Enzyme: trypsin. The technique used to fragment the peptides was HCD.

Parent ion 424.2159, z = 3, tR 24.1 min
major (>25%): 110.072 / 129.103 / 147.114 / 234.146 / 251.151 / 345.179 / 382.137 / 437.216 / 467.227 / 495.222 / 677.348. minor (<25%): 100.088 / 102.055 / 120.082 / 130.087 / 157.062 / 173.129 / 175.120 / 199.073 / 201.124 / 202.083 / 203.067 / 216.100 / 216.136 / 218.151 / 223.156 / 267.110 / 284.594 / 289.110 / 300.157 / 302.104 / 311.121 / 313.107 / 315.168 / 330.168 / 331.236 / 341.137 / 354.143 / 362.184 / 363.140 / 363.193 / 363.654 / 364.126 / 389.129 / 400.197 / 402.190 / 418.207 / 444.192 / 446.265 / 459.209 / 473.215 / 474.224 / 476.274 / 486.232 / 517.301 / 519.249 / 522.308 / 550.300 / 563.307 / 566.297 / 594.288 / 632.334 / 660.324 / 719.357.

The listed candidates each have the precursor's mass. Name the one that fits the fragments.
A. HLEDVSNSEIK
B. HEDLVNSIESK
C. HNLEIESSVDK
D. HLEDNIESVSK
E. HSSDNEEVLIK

HEDLVNSIESK, labeled B. Matched b and y fragment ions: 6 for A, 11 for B, 1 for C, 5 for D and 1 for E.

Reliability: firm
Ion assignments:
147.114  y1
234.146  y2
363.193  y3
476.274  y4
563.307  y5
677.348  y6
267.110  b2
382.137  b3
495.222  b4
594.288  b5
519.249  b9++
129.103  y1-H2O
130.087  y1-NH3
216.136  y2-H2O
345.179  y3-H2O
660.324  y6-NH3
364.126  b3-H2O
354.143  a3
467.227  a4
566.297  a5
173.129  int. SI-CO
201.124  int. SI
202.083  int. NS
315.168  int. NSI
330.168  int. SIE
102.055  imm(E)
110.072  imm(H)